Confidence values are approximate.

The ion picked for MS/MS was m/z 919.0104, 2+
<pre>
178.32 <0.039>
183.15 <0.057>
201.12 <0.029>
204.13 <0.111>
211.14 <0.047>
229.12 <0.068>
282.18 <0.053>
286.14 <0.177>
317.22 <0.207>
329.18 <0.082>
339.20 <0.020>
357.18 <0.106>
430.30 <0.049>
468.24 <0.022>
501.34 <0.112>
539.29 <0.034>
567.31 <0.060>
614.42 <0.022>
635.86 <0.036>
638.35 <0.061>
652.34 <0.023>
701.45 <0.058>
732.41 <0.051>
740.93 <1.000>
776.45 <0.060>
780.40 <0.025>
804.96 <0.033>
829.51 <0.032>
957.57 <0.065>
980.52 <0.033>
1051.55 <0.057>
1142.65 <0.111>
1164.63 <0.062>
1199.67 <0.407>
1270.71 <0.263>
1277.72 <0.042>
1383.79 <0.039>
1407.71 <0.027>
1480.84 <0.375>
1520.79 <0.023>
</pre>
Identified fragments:
| m/z | ion |
|---|---|
| 183.15 | internal-PL-28 |
| 201.12 | a2 |
| 204.13 | y2 |
| 211.14 | internal-PL |
| 229.12 | b2 |
| 282.18 | internal-APL |
| 286.14 | b3 |
| 317.22 | y3 |
| 329.18 | a4 |
| 339.20 | internal-GAPL |
| 357.18 | b4 |
| 430.30 | y4 |
| 501.34 | y5 |
| 567.31 | b6 |
| 614.42 | y6 |
| 635.86 | y13^2 |
| 638.35 | b7 |
| 701.45 | y7 |
| 732.41 | y15-17^2 |
| 740.93 | y15^2 |
| 776.45 | y16^2 |
| 804.96 | y17^2 |
| 829.51 | y8 |
| 957.57 | y9 |
| 1142.65 | y11 |
| 1199.67 | y12 |
| 1270.71 | y13 |
| 1383.79 | y14 |
| 1407.71 | b15 |
| 1480.84 | y15 |
| 1520.79 | b16 |
Peptide call: VEGAPLAGGQQQSIAILGK [firm, 99%]
PTMs: none
Formula: C80H137N23O26
Mass error: -2.3 ppm
Matched intensity: 92%
Bonds covered: 15 of 18
Neutral mass: 1836.006 Da
Residues the ladder does not order: V1-E2, G9-Q10, G18-K19

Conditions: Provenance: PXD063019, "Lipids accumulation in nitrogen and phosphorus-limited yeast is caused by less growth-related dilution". The study's record names Yarrowia lipolytica and Rhodotorula toruloides. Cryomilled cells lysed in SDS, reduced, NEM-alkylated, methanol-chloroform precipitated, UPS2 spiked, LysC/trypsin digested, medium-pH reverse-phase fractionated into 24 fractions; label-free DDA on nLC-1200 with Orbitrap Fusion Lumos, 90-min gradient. The sample: strain: IFO0880; material: cells; method: label-free data-dependent acquisition, Orbitrap Fusion Lumos. Digestion: trypsin. The fragments were produced by HCD.